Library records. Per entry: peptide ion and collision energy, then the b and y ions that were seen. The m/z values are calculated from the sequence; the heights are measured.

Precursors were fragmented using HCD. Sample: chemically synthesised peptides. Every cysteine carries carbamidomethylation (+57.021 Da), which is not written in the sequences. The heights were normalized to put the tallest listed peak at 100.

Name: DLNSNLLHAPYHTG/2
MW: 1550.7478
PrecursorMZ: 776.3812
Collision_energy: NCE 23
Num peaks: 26
177.087 6 y2
229.118 13 b2
314.146 28 y3
343.161 10 b3
430.193 8 b4
477.209 4 y4
544.236 6 b5
561.788 3 y10(2+)
574.262 66 y5
605.304 10 y11(2+)
645.299 50 y6
657.320 23 b6
662.326 35 y12(2+)
688.341 100 b12(2+)
718.868 28 y13(2+)
738.865 81 b13(2+)
770.404 19 b7
782.358 45 y7
895.442 24 y8
907.463 38 b8
978.500 43 b9
1008.526 10 y9
1122.569 10 y10
1209.601 8 y11
1238.616 19 b11
1323.644 5 y12

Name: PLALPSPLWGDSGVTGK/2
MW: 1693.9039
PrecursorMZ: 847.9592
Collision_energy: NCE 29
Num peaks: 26
147.113 3 y1
204.134 4 y2
211.144 26 b2
282.181 100 b3
305.182 5 y3
395.265 39 b4
461.272 1 y5
492.318 3 b5
548.304 7 y6
558.788 5 y11(2+)
579.350 4 b6
650.830 9 y13(2+)
663.331 1 y7
707.372 5 y14(2+)
720.352 8 y8
742.891 1 y15(2+)
789.487 1 b8
906.432 7 y9
975.566 1 b9
1019.516 2 y10
1116.568 13 y11
1147.615 1 b11
1203.600 4 y12
1300.653 63 y13
1413.737 3 y14
1484.774 4 y15

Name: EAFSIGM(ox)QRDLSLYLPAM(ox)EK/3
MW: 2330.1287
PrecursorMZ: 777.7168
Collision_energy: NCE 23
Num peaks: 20
147.113 9 y1
201.087 9 b2
348.155 9 b3
352.686 4 y6(2+)
435.187 6 b4
548.271 6 b5
576.261 9 b10(2+)
591.281 100 y5
632.803 9 b11(2+)
676.319 20 b12(2+)
704.365 42 y6
732.861 19 b13(2+)
814.393 25 b14(2+)
867.428 64 y7
870.935 19 b15(2+)
892.440 100 y15(2+)
948.982 33 y16(2+)
980.512 17 y8
992.498 43 y17(2+)
1066.032 17 y18(2+)